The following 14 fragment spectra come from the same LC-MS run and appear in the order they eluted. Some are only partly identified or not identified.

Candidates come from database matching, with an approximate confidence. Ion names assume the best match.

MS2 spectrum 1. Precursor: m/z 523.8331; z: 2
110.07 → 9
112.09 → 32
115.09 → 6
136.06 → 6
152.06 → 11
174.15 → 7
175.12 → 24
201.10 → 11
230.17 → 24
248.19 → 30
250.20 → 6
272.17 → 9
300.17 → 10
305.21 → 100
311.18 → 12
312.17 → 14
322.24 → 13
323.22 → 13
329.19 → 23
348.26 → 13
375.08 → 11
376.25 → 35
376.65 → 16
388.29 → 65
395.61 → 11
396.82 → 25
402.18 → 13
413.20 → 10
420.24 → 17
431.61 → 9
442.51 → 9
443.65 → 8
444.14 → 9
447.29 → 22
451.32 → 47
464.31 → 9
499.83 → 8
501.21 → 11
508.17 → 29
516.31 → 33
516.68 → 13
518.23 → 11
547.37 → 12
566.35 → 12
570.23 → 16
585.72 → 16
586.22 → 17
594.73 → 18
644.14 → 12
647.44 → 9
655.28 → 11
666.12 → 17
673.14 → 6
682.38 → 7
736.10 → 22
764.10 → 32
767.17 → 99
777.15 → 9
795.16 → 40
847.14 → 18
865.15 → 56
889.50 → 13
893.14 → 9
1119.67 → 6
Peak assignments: no assignments
Candidates: no confident match

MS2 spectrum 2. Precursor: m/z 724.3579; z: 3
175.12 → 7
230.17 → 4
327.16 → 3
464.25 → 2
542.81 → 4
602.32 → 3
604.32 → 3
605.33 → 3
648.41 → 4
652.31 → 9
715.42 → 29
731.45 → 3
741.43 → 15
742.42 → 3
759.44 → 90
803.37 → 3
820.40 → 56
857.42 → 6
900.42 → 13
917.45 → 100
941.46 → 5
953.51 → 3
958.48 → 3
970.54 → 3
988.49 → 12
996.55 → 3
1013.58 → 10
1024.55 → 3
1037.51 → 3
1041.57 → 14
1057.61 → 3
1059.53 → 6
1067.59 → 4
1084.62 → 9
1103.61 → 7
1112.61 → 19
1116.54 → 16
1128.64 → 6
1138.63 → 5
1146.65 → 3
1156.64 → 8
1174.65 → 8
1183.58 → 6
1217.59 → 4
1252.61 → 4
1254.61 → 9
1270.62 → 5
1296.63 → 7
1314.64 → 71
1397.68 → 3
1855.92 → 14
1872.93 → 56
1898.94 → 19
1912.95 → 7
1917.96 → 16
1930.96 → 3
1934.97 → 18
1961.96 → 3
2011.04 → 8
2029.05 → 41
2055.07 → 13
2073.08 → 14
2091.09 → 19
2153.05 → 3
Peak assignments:
175.12: y1
464.25: y4
652.31: y6
820.40: y8
917.45: y9
988.49: y10
1059.53: y11
1116.54: y12
1217.59: y13
1314.64: y14
857.42: b4
1183.58: b8
1254.61: b9
803.37: y8-NH3
900.42: y9-NH3
1296.63: y14-H2O
1397.68: y15-H3PO4
759.44: b4-H3PO4
1037.51: b6-H2O
1156.64: b9-H3PO4
648.41: a3
327.16: int(PTGA)
Candidates:
1. (+304.21)-RNTT(+79.97)PTGAAPPAGMTSTR (prob. 95%)
Bonds covered: 10 of 17; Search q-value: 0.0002; Stretches of unproven order: R1-T4, P11-A12, G13-M14, T15-T17

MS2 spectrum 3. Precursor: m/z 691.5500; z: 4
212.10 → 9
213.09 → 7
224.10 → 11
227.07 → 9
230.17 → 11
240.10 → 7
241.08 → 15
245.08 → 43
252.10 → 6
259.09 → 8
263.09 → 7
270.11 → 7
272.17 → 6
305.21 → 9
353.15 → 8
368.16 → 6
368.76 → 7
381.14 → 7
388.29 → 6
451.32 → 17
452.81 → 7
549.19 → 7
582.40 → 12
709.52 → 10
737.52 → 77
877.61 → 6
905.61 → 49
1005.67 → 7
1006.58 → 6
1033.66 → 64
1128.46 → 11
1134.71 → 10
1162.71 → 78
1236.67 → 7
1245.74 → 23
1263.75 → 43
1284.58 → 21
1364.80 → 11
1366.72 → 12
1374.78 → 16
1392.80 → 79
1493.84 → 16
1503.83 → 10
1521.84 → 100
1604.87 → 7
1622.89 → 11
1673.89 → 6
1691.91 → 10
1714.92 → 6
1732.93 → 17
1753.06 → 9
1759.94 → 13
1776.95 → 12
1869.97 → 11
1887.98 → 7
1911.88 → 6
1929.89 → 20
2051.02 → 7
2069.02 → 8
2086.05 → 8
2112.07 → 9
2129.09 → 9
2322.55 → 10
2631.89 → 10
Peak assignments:
263.09: y2
737.52: b1
905.61: b3
1033.66: b4
1162.71: b5
1263.75: b6
1392.80: b7
1521.84: b8
1622.89: b9
245.08: y2-H2O
1245.74: b6-H2O
1374.78: b7-H2O
1503.83: b8-H2O
1604.87: b9-H2O
1691.91: b10-H3PO4
709.52: a1
877.61: a3
1005.67: a4
1134.71: a5
1364.80: a7
1493.84: a8
241.08: int(EE-H2O)
259.09: int(EE)
305.21: cleaved tag
Candidates:
1. (+304.21)-K(+304.21)PAQETEETS(+79.97)S(+79.97)QESAEED (prob. 35%)
2. (+304.21)-K(+304.21)PAQETEETS(+79.97)SQES(+79.97)AEED (prob. 35%)
3. (+304.21)-K(+304.21)PAQETEETSS(+79.97)QES(+79.97)AEED (prob. 25%)

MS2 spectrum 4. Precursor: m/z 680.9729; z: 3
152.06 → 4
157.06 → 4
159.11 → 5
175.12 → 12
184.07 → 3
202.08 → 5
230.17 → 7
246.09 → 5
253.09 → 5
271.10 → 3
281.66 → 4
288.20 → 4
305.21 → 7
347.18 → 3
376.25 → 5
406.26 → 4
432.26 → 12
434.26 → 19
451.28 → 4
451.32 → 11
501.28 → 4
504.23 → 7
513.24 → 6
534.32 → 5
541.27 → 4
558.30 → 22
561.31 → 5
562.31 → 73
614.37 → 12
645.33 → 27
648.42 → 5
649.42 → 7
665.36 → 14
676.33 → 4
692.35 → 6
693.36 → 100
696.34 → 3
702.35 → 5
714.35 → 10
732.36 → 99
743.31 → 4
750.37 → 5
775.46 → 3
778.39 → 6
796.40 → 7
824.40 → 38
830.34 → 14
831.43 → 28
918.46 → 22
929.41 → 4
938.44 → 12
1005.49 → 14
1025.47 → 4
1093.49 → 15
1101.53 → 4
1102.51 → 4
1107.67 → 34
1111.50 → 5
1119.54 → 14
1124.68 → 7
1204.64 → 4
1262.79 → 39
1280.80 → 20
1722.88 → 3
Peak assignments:
175.12: y1
288.20: y2
432.26: y4
743.31: y7
830.34: y8
929.41: y9
434.26: b1
562.31: b2
693.36: b3
824.40: b4
938.44: b5
1025.47: b6
501.28: y5-H3PO4
558.30: y6-H3PO4
645.33: y7-H3PO4
732.36: y8-H3PO4
831.43: y9-H3PO4
918.46: y10-H3PO4
1005.49: y11-H3PO4
1119.54: y12-H3PO4
676.33: b3-NH3
406.26: a1
534.32: a2
665.36: a3
796.40: a4
184.07: int(NS-H2O)
202.08: int(NS)
246.09: int(MN)
305.21: cleaved tag
Candidates:
1. (+304.21)-EQMMNSSVSSGS(+79.97)GSLR (prob. 95%)
Bonds covered: 12 of 15; Stretches of unproven order: S10-S12, G13-S14

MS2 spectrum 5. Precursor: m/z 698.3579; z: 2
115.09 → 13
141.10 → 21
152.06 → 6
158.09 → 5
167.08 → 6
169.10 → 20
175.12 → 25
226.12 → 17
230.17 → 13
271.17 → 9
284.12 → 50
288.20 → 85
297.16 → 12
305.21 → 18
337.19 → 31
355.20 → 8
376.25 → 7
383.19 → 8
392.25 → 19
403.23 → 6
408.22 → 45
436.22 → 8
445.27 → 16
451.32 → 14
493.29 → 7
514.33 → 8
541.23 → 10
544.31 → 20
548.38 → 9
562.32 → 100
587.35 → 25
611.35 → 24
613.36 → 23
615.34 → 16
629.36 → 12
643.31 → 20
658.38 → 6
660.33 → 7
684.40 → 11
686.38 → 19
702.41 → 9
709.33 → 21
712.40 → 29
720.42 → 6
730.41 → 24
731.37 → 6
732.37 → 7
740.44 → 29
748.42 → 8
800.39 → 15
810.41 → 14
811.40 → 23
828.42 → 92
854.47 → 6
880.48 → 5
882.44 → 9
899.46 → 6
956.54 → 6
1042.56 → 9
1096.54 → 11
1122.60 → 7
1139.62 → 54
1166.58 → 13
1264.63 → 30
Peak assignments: no assignments
Candidates: no confident match

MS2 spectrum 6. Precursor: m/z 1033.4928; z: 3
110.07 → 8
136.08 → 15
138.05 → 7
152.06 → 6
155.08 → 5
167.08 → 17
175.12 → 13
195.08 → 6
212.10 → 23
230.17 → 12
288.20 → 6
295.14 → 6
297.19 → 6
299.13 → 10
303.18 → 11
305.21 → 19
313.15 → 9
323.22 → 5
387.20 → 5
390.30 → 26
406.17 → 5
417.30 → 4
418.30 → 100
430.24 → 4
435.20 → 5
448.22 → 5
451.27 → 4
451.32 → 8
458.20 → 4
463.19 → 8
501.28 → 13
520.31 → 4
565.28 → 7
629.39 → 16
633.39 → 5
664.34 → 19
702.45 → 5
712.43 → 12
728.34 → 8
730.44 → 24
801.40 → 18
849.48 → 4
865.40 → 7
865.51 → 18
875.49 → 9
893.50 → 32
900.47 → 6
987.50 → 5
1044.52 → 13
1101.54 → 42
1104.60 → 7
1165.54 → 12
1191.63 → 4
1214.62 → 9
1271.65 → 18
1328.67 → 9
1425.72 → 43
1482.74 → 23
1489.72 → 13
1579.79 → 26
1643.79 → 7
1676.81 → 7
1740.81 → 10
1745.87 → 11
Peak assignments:
175.12: y1
565.28: y5
728.34: y6
865.40: y7
1165.54: y11
1489.72: y15
1643.79: y17
418.30: b1
629.39: b3
730.44: b4
893.50: b5
1104.60: b7
1191.63: b8
430.24: y4-CH4SO
501.28: y5-CH4SO
664.34: y6-CH4SO
801.40: y7-CH4SO
900.47: y8-CH4SO
987.50: y9-CH4SO
1044.52: y10-CH4SO
1101.54: y11-CH4SO
1214.62: y12-CH4SO
1328.67: y14-CH4SO
1425.72: y15-CH4SO
1482.74: y16-CH4SO
1579.79: y17-CH4SO
712.43: b4-H2O
875.49: b5-H2O
1271.65: b9-NH3
390.30: a1
702.45: a4
865.51: a5
155.08: int(PG)
212.10: int(PN)
295.14: int(PNT-H2O)
299.13: int(PNS)
313.15: int(PNT)
110.07: immonium H
136.08: immonium Y
305.21: cleaved tag
Candidates:
1. (+304.21)-LPNTYPNSPS(+79.97)PGPGGLGGSVHYATM(+15.99)AR (prob. 90%)
2. (+304.21)-LPNTYPNS(+79.97)PSPGPGGLGGSVHYATM(+15.99)AR (prob. 5%)
Bonds covered: 13 of 26; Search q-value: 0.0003; Stretches of unproven order: P2-N3, P6-N7, P9-S10, P11-G12, P13-L16, G17-V20, A23-A26

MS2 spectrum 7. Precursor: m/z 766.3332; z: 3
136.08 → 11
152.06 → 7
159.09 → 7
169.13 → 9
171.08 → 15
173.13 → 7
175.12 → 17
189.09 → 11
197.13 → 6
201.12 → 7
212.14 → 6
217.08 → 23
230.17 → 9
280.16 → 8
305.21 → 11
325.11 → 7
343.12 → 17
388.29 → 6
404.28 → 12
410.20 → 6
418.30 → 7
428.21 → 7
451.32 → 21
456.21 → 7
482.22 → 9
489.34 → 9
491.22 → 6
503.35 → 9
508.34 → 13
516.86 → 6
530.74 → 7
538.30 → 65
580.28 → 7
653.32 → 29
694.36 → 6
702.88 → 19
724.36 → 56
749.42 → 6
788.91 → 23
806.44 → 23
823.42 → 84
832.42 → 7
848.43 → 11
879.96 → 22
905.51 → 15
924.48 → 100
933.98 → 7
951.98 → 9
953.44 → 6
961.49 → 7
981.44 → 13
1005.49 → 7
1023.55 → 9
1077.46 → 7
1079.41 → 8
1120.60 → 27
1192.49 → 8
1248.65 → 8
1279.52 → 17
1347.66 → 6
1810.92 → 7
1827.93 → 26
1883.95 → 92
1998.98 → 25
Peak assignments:
175.12: y1
538.30: a2
305.21: cleaved tag
Candidates:
1. (+304.21)-C(+57.02)TC(+57.02)RTGFS(+79.97)GRHC(+57.02)EQR via the M+1 peak (prob. 15%)
2. (+304.21)-C(+57.02)QGS(+79.97)M(+15.99)PPVVNC(+57.02)YNASGR (prob. 15%)
3. (+304.21)-C(+57.02)QGSM(+15.99)PPVVNC(+57.02)Y(+79.97)NASGR (prob. 10%)

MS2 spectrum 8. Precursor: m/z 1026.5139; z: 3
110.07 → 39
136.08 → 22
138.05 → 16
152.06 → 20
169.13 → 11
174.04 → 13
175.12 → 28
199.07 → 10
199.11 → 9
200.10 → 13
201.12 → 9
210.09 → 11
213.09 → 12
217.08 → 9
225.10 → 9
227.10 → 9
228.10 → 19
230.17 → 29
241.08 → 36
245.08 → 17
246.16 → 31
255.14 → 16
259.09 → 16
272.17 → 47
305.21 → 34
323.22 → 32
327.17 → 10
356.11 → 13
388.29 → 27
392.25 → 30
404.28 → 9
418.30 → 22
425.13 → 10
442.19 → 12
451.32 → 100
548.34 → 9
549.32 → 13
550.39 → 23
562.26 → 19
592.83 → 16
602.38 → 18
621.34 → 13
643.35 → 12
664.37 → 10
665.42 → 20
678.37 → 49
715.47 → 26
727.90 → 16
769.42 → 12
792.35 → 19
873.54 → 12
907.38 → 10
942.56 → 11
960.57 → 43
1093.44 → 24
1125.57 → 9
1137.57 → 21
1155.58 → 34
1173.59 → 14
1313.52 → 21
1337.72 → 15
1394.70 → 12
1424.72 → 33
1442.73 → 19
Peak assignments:
175.12: y1
272.17: y2
1173.59: y10
1442.73: y13
392.25: b1
602.38: b3
715.47: b4
873.54: b6
960.57: b7
549.32: b8^2+
592.83: b9^2+
621.34: b10^2+
678.37: b11^2+
727.90: b12^2+
255.14: y2-NH3
1155.58: y10-H2O
1424.72: y13-H2O
942.56: b7-H2O
1337.72: b11-H2O
769.42: b13-H3PO4^2+
199.07: int(ES-H2O)
199.11: int(PT)
201.12: int(LS)
217.08: int(ES)
225.10: int(SH)
110.07: immonium H
136.08: immonium Y
305.21: cleaved tag
Candidates:
1. (+304.21)-SPLLSASHSGNVT(+79.97)PTAPPYLQESSPR (prob. 95%)
Bonds covered: 14 of 25; Stretches of unproven order: P2-L3, S5-A6, P14-A16, P17-S24

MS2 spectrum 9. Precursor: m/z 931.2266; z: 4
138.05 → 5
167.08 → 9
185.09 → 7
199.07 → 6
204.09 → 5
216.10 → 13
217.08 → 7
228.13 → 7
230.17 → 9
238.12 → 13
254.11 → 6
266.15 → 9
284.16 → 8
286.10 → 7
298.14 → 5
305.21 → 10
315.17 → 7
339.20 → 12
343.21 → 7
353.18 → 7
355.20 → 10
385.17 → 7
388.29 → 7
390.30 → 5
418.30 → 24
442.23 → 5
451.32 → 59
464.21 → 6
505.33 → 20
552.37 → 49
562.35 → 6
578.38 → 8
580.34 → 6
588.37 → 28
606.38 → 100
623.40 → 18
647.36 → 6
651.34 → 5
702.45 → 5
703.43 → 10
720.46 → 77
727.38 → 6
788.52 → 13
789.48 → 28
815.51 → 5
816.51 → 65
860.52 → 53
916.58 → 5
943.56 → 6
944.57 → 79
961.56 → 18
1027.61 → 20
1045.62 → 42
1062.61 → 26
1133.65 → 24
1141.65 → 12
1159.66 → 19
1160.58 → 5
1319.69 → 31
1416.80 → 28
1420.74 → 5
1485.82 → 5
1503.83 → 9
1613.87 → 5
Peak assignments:
451.32: y1
552.37: y2
623.40: y3
720.46: y4
1160.58: y8
418.30: b1
505.33: b2
606.38: b3
703.43: b4
816.51: b5
944.57: b6
1045.62: b7
1159.66: b8
1319.69: b9
1420.74: b10
702.45: y4-H2O
789.48: y5-H3PO4
860.52: y6-H3PO4
961.56: y7-H3PO4
1062.61: y8-H3PO4
1133.65: y9-H3PO4
1416.80: y12-H3PO4
1503.83: y13-H3PO4
588.37: b3-H2O
1027.61: b7-H2O
1141.65: b8-H2O
390.30: a1
578.38: a3
788.52: a5
916.58: a6
167.08: int(SP-H2O)
185.09: int(SP)
199.07: int(SE-H2O)
216.10: int(TN)
217.08: int(SE)
228.13: int(VQ)
266.15: int(PSV-H2O)
284.16: int(PSV)
315.17: int(VQS)
339.20: int(PLQ)
355.20: int(PSVA)
305.21: cleaved tag
Candidates:
1. (+304.21)-LSTPLQTNC(+57.02)TASESVVQSPSVATTAS(+79.97)PATK(+304.21) (prob. 99%)
Bonds covered: 15 of 29; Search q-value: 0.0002; Stretches of unproven order: A11-A22, T23-S26

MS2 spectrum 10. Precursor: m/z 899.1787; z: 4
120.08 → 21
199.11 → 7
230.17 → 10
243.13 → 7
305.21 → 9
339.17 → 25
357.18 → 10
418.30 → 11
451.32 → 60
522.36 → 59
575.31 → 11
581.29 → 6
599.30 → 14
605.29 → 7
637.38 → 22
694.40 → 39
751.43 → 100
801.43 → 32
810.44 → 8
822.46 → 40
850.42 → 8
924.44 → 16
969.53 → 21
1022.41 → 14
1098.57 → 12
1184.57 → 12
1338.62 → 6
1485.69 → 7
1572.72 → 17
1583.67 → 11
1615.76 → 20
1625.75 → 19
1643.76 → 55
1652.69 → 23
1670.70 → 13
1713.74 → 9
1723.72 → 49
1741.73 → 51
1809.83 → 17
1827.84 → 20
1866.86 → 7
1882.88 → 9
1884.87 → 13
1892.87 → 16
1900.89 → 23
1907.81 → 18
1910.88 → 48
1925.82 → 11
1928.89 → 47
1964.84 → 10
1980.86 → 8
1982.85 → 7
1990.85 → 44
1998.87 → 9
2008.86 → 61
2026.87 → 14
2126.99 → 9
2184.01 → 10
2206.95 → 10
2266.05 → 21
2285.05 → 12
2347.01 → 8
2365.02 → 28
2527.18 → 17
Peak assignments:
451.32: y1
522.36: y2
637.38: y3
694.40: y4
751.43: y5
822.46: y6
969.53: y7
1098.57: y8
1022.41: b6
1583.67: b10
1670.70: b11
1741.73: b12
1925.82: b14
2026.87: b15
575.31: b3-H3PO4
924.44: b6-H3PO4
605.29: b8-H3PO4^2+
1338.62: b9-H3PO4
1485.69: b10-H3PO4
1572.72: b11-H3PO4
1652.69: b11-H2O
1643.76: b12-H3PO4
1723.72: b12-H2O
1827.84: b14-H3PO4
1907.81: b14-H2O
1928.89: b15-H3PO4
2008.86: b15-H2O
2126.99: b17-H3PO4
2206.95: b17-H2O
2184.01: b18-H3PO4
2285.05: b19-H3PO4
2365.02: b19-H2O
2527.18: b21-H3PO4
1713.74: a12
1998.87: a15
199.11: int(TP)
243.13: int(LE)
357.18: int(APST)
599.30: int(PTGTLE)
120.08: immonium F
305.21: cleaved tag
Candidates:
1. (+304.21)-SNS(+79.97)FSDEREFSAPSTPTGTLEFAGGDAK(+304.21) (prob. 75%)
2. (+304.21)-S(+79.97)NSFSDEREFSAPSTPTGTLEFAGGDAK(+304.21) (prob. 15%)
3. (+304.21)-SNSFS(+79.97)DEREFSAPSTPTGTLEFAGGDAK(+304.21) (prob. 10%)

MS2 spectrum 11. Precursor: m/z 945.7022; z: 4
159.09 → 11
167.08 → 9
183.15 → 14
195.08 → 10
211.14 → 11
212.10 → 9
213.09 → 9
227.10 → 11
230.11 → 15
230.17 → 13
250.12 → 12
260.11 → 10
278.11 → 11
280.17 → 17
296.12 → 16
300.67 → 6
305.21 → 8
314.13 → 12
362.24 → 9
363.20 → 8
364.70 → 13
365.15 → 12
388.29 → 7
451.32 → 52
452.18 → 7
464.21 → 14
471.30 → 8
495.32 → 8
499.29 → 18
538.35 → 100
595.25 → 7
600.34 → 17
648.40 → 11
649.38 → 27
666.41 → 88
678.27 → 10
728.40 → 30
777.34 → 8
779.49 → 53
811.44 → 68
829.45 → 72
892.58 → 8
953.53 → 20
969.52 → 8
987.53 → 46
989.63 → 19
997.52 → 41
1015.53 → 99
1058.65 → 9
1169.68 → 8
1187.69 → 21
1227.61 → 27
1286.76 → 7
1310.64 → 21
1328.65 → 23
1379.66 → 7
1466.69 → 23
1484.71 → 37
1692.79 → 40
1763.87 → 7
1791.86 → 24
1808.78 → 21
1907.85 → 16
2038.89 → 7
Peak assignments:
451.32: y1
538.35: y2
666.41: y3
779.49: y4
892.58: y5
989.63: y6
495.32: y6^2+
362.24: b1
499.29: b2
600.34: b3
300.67: b3^2+
728.40: b4
364.70: b4^2+
829.45: b5
1015.53: b6
1227.61: b8
1328.65: b9
1808.78: b13
1907.85: b14
2038.89: b15
648.40: y3-H2O
649.38: y3-NH3
1058.65: y7-H3PO4
1187.69: y8-H3PO4
1286.76: y9-H3PO4
811.44: b5-H2O
997.52: b6-H2O
1310.64: b9-H2O
1484.71: b11-H3PO4
471.30: a2
987.53: a6
183.15: int(PL-CO)
211.14: int(PL)
212.10: int(TQ-H2O)
213.09: int(PD)
227.10: int(PE)
230.11: int(TQ)
260.11: int(MQ)
296.12: int(PDT-H2O)
314.13: int(PDT)
159.09: immonium W
305.21: cleaved tag
Candidates:
1. (+304.21)-GHTQTWPDTSS(+79.97)PEVMQTQVES(+79.97)PLLQSK(+304.21) (prob. 75%)
2. (+304.21)-GHTQTWPDTS(+79.97)SPEVMQTQVES(+79.97)PLLQSK(+304.21) (prob. 25%)

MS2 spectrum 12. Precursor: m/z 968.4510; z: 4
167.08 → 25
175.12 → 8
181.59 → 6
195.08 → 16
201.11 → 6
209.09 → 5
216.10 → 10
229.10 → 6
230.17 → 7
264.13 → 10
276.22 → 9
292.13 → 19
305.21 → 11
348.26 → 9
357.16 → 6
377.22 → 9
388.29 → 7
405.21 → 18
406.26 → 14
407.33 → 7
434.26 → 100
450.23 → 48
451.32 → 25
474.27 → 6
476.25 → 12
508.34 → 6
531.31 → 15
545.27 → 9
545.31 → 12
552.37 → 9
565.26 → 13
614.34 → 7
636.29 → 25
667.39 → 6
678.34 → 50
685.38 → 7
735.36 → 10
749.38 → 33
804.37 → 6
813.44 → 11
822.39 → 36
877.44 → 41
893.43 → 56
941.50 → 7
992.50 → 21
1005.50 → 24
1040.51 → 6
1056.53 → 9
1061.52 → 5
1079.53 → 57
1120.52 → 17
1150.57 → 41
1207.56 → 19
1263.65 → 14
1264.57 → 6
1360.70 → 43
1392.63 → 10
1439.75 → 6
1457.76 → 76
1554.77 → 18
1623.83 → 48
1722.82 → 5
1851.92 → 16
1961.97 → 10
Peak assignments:
175.12: y1
450.23: y4
565.26: y5
636.29: y6
735.36: y7
822.39: y8
893.43: y9
992.50: y10
1079.53: y11
1150.57: y12
1263.65: y13
1360.70: y14
1457.76: y15
434.26: b1
531.31: b2
678.34: b3
749.38: b4
877.44: b5
1005.50: b6
1120.52: b7
1207.56: b8
1264.57: b9
1392.63: b10
1061.52: y11-H2O
1439.75: y15-H2O
1623.83: y17-H3PO4
1851.92: y19-H3PO4
614.34: b3-CH4SO
685.38: b4-CH4SO
813.44: b5-CH4SO
941.50: b6-CH4SO
1056.53: b7-CH4SO
406.26: a1
201.11: int(PM-CO)
216.10: int(NT)
229.10: int(PM)
357.16: int(QPM)
305.21: cleaved tag
Candidates:
1. (+304.21)-EPM(+15.99)AQQDSGQNTSVQPMPS(+79.97)PPLASVASVADSSTR (prob. 99%)
Bonds covered: 23 of 33; Stretches of unproven order: N11-S19, S31-T33

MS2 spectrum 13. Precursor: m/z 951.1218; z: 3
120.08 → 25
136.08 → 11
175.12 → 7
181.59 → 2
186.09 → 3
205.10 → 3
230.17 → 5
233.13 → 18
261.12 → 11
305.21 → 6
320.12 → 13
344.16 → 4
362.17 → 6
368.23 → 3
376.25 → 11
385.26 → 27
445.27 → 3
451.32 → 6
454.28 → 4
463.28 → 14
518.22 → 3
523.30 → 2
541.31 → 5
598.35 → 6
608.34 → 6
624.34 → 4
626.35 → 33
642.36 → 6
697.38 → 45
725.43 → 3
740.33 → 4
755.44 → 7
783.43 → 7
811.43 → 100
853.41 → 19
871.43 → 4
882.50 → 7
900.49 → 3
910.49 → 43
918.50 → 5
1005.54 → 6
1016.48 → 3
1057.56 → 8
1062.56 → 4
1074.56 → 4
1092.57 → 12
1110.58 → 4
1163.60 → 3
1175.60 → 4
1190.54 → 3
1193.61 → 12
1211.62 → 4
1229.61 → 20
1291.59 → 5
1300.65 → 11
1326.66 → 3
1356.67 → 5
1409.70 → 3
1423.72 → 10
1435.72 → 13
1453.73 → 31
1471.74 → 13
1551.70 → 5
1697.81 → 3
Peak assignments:
175.12: y1
385.26: y3
740.33: y6
853.41: y7
1016.48: y8
1190.54: y10
1291.59: y11
1551.70: y13
376.25: b1
463.28: b2
626.35: b3
697.38: b4
811.43: b5
910.49: b6
1057.56: b7
1229.61: b9
1300.65: b10
368.23: y3-NH3
454.28: y4-H3PO4
541.31: y5-H3PO4
642.36: y6-H3PO4
755.44: y7-H3PO4
918.50: y8-H3PO4
1005.54: y9-H3PO4
1092.57: y10-H3PO4
1193.61: y11-H3PO4
1356.67: y12-H3PO4
1453.73: y13-H3PO4
445.27: b2-H2O
608.34: b3-H2O
598.35: a3
783.43: a5
882.50: a6
186.09: int(AN)
205.10: int(FG)
233.13: int(PY-CO)
261.12: int(PY)
320.12: int(FGD)
344.16: int(PYT-H2O)
362.17: int(PYT)
120.08: immonium F
136.08: immonium Y
305.21: cleaved tag
Candidates:
1. (+304.21)-ASYANVFGDAPYTSSYLTSS(+79.97)PIR (prob. 98%)
Bonds covered: 16 of 22; Stretches of unproven order: G8-D9, P11-Y12, T18-S20, P21-I22

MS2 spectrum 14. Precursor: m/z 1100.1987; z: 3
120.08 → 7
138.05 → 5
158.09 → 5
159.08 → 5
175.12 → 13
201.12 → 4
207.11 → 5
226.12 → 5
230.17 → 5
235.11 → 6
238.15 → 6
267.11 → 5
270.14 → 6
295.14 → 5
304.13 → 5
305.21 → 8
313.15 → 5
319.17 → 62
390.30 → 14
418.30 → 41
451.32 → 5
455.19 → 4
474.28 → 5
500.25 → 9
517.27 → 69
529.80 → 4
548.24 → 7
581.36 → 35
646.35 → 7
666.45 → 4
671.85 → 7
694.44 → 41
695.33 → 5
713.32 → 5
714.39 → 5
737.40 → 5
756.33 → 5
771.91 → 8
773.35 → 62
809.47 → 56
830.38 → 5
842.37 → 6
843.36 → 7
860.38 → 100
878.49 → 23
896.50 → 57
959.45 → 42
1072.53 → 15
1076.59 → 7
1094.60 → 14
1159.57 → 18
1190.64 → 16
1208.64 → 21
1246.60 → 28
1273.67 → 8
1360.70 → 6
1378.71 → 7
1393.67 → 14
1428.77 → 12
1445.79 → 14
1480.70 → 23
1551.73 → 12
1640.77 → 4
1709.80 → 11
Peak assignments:
175.12: y1
319.17: y3
548.24: y6
773.35: y8
860.38: y9
959.45: y10
1072.53: y11
1159.57: y12
1246.60: y13
1393.67: y14
1480.70: y15
1551.73: y16
1709.80: y18
418.30: b1
581.36: b2
694.44: b3
809.47: b4
896.50: b5
1094.60: b7
1208.64: b8
158.09: y1-NH3
756.33: y8-NH3
842.37: y9-H2O
843.36: y9-NH3
878.49: b5-H2O
1076.59: b7-H2O
1190.64: b8-H2O
1378.71: b10-H3PO4
390.30: a1
666.45: a3
159.08: int(SA)
201.12: int(SI)
207.11: int(SF-CO)
226.12: int(PQ)
235.11: int(SF)
295.14: int(PTN-H2O)
313.15: int(PTN)
455.19: int(PQGGD)
120.08: immonium F
305.21: cleaved tag
Candidates:
1. (+304.21)-IYIDSPTNT(+79.97)SISAASFSSLVSPQGGDGSR (prob. 80%)
2. (+304.21)-IYIDSPTNTS(+79.97)ISAASFSSLVSPQGGDGSR (prob. 15%)

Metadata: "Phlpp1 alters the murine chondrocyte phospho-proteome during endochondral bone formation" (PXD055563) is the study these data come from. The origin of the sample is Mus musculus. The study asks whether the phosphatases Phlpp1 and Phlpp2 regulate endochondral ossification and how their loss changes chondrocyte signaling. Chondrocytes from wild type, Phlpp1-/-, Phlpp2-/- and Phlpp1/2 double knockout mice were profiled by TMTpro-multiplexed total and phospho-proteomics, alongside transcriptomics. Digestion: trypsin. Recorded on Orbitrap Fusion Lumos.